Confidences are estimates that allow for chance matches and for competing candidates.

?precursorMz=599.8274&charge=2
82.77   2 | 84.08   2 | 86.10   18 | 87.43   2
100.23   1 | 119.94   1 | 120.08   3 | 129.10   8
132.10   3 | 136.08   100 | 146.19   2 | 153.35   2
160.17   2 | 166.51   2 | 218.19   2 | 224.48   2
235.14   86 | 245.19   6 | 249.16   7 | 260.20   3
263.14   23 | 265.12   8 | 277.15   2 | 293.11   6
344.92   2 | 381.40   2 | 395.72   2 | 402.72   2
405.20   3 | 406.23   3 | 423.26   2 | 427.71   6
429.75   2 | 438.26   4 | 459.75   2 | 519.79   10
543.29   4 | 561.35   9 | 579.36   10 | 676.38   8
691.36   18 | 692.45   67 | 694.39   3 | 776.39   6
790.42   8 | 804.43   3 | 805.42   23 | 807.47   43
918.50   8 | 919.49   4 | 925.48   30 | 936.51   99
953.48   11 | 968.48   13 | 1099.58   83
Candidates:
1. VYEDLRYKL	99%
Modifications: none | Mass error: +0.7 ppm | Explained intensity: 75% | Bonds covered: 8 of 8 | Protein's organism: Homo sapiens | Precursor neutral mass: 1197.640 Da
Matched peaks: 132.10 -> y(1) | 260.20 -> y(2) | 423.26 -> y(3) | 579.36 -> y(4) | 692.45 -> y(5) | 807.47 -> y(6) | 936.51 -> y(7) | 1099.58 -> y(8) | 263.14 -> b(2) | 776.39 -> b(6) | 406.23 -> y(3)-NH3 | 561.35 -> y(4)-H2O | 918.50 -> y(7)-H2O | 919.49 -> y(7)-NH3 | 459.75 -> y(7)-H2O^2 | 235.14 -> a(2) | 265.12 -> int(YE-CO) | 293.11 -> int(YE) | 84.08 -> Imm-K-NH3 | 86.10 -> Imm-L/I | 136.08 -> Imm-Y

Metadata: Source species: Homo sapiens. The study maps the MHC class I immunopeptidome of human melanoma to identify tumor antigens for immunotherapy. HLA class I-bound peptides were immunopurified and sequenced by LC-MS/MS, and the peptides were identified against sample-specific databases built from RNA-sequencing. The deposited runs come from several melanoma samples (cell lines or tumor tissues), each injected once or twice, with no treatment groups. Experimental condition: extract: MHC class I immunoprecipitated peptides. The peptides were analyzed without enzymatic digestion. Spectra were acquired on orbitrap.